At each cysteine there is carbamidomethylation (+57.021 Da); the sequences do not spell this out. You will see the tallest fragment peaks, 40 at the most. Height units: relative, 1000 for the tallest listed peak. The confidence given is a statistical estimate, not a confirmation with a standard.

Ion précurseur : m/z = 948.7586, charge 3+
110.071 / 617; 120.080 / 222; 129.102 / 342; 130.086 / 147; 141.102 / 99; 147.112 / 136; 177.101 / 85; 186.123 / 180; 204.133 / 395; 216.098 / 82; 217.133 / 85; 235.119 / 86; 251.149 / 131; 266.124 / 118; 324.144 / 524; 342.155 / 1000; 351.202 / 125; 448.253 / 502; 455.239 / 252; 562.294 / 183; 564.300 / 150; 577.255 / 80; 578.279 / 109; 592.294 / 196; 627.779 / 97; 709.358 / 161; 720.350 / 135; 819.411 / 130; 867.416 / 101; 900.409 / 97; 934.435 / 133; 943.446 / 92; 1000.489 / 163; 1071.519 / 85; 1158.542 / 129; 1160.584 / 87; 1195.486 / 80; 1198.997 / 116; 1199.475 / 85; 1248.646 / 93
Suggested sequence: GFHIHQFGDNTNGCTSAGPHFNPFGK
Posterior probability: 99%
Modified residues: only the fixed ones; Calculated monoisotopic mass: 2843.2623 Da; Share of listed intensity explained: 85%; Cleavages seen: 16 of 25; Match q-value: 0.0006; Precursor neutral mass: 2843.254 Da; Residues whose order the peaks leave open: G1-H3, G8-N10, N12-T15, G18-H20
Annotated peaks:
147.112  y(1)
204.133  y(2)
351.202  y(3)
448.253  y(4)
562.294  y(5)
709.358  y(6)
1000.489  y(9)
1071.519  y(10)
1158.542  y(11)
342.155  b(3)
455.239  b(4)
592.294  b(5)
720.350  b(6)
867.416  b(7)
577.255  b(10)^2+
627.779  b(11)^2+
1198.997  b(22)^2+
129.102  y(1)-H2O
130.086  y(1)-NH3
186.123  y(2)-H2O
324.144  b(3)-H2O
177.101  a(2)
564.300  a(5)
216.098  NT internal
251.149  HI internal
266.124  HQ internal
110.071  immonium H
120.080  immonium F

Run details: Biological source: Saccharomycopsis capsularis. enzyme=trypsin. Fragment spectra were generated by HCD and measured on Q Exactive.